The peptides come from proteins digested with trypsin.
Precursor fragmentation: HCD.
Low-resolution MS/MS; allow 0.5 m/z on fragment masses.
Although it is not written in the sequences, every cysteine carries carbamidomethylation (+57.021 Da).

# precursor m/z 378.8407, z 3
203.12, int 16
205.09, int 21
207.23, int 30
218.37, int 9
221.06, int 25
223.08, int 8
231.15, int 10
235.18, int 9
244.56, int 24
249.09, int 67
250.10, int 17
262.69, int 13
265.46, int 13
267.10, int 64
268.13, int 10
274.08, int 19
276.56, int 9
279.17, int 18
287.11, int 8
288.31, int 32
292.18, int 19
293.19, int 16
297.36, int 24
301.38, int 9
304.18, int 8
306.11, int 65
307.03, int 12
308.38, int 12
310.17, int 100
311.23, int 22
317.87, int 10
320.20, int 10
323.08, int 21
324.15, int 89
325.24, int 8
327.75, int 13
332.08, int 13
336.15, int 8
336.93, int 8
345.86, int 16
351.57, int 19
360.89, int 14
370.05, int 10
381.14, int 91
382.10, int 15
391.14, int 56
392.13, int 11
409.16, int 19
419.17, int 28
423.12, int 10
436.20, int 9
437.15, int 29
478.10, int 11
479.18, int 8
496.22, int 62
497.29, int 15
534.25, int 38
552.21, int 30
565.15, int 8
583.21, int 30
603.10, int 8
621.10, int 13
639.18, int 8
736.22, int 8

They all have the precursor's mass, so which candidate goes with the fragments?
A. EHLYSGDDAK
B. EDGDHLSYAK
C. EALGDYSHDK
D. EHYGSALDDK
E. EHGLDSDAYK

Candidate E.

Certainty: 99%
Interpreted peaks:
b2-H2O or y4++: 249.09
b2: 267.10
b5++: 276.56
y5++ or y2-H2O: 292.18
b3-H2O: 306.11
y2: 310.17
b6++: 320.20
b3: 324.15
y3: 381.14
y3 isotope: 382.10
b4-H2O: 419.17
b4: 437.15
y4: 496.22
y4 isotope: 497.29
b5: 552.21
y5: 583.21
b6: 639.18
b7-H2O: 736.22